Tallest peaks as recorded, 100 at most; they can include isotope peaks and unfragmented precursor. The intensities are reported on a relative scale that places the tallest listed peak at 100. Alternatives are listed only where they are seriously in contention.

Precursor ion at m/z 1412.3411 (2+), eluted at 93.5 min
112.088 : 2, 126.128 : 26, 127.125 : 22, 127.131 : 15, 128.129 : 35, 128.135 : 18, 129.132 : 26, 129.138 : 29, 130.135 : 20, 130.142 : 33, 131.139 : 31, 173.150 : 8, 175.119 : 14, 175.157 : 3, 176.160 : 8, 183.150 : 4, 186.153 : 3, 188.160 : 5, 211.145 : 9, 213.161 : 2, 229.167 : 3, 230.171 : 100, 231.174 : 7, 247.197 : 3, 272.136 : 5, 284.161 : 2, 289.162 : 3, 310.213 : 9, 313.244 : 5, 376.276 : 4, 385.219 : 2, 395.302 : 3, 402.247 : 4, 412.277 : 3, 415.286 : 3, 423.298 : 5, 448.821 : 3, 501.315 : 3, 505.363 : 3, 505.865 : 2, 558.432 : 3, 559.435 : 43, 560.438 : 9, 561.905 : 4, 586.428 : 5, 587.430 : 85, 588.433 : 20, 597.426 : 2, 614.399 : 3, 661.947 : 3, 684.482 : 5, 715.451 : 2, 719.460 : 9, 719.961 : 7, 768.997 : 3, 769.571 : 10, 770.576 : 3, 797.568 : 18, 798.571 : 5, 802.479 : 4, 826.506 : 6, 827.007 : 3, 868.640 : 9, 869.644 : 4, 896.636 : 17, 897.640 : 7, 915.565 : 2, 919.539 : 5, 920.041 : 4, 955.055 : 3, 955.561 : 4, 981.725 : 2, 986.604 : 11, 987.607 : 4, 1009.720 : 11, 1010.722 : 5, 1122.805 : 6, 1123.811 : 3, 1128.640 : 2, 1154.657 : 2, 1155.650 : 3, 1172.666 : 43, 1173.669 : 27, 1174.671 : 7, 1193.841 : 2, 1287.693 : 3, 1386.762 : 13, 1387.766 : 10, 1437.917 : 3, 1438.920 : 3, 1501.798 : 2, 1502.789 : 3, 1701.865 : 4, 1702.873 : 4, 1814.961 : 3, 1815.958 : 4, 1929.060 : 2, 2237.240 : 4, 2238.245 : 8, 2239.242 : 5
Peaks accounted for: Imm-R-NH3 at 112.088; reporter ion at 126.128; reporter ion at 127.125; reporter ion at 127.131; reporter ion at 128.129; reporter ion at 128.135; reporter ion at 129.132; reporter ion at 129.138; reporter ion at 130.135; reporter ion at 130.142; reporter ion at 131.139; y1 at 175.119; int. PL-CO at 183.150; int. PL at 211.145; int. LV at 213.161; intact tag at 230.171; intact tag isotope at 231.174; y2-NH3 at 272.136; y2 at 289.162; int. PLV at 310.213; y3-NH3 at 385.219; y3 at 402.247; int. PLVI at 423.298; y4 at 501.315; a1 at 559.435; a1 isotope at 560.438; b1 at 587.430; b1 isotope at 588.433; y5 at 614.399; b2 at 684.482; y6 at 715.451; a3 at 769.571; a3 isotope at 770.576; b3 at 797.568; b3 isotope at 798.571; y7 at 802.479; b11 2+ at 826.506; b11 2+ isotope at 827.007; a4 at 868.640; a4 isotope at 869.644; b4 at 896.636; b4 isotope at 897.640; y8 at 915.565; b13 2+ at 919.539; b13 2+ isotope at 920.041; b14 2+ at 955.055; b14 2+ isotope at 955.561; a5 at 981.725; y9 at 986.604; y9 isotope at 987.607; b5 at 1009.720; b5 isotope at 1010.722; b6 at 1122.805; b6 isotope at 1123.811; y11-H2O at 1154.657; y11-NH3 at 1155.650; y11 at 1172.666; y11 isotope at 1173.669; y11 2nd isotope at 1174.671; b7 at 1193.841; y12 at 1287.693; y13 at 1386.762; y13 isotope at 1387.766; b9 at 1437.917; b9 isotope at 1438.920; y14 at 1501.798; y14 isotope at 1502.789; y16 at 1701.865; y16 isotope at 1702.873; y17 at 1814.961; y17 isotope at 1815.958; y21 at 2237.240; y21 isotope at 2238.245; y21 2nd isotope at 2239.242
Rank 1: [+229.1629]-K[+229.1629]PLVIIAEDVDGEALSTLVLNR (high)
Modified residues: a TMT 6/10/11-plex tag on the N-terminus and a TMT 6/10/11-plex tag on K1
Calculated mass: 2822.6523 Da
Error: +5.4 ppm
Share of listed intensity explained: 90%
Cleavages seen: 20 of 21
Protein: 60 kDa heat shock protein, mitochondrial (Hspd1, P63038)
Position in protein: 269-290
Neutral mass: 2822.668 Da
Order not shown by the fragments: G12-E13

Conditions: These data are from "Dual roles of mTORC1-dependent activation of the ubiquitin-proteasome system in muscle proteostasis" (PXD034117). Sample species: Mus musculus. Sample conditions: material: skeletal muscle. Proteolytic enzyme: trypsin. What were the spectra measured on? Q Exactive HF.